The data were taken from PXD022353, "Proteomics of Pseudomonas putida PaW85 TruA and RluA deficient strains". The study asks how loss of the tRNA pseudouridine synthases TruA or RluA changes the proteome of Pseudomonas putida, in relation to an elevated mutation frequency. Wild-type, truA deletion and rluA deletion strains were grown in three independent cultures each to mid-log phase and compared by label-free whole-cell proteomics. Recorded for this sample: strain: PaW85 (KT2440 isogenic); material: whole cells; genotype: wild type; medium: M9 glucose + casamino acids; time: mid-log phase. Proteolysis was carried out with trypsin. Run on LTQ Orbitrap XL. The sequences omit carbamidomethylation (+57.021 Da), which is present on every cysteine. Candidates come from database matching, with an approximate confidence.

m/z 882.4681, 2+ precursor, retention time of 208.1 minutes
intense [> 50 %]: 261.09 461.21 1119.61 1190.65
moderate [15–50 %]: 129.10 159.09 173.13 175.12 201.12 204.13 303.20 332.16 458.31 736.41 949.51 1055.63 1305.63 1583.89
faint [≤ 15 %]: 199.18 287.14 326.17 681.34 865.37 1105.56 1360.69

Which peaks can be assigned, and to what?
204.13 y2 +GK | 303.20 y3 +V | 949.51 y9 | 1119.61 y11 +GL | 1190.65 y12 +A | 201.12 b2 +SL | 332.16 b3 +M | 461.21 b4 +E | 129.10 y1-H2O | 173.13 a2 | 261.09 int(ME)

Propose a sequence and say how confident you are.
#1 SLMEIAGLNVGNYVVGK (confidence 0.99)

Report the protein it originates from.
Uncharacterized protein YhjG (yhjG, Q88DG8), residues 529 to 545.

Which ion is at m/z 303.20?
mz=303.20; ion=y3; description=the last 3 residues (VGK), charge 1+

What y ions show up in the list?
y2, y3, y9, y11 and y12.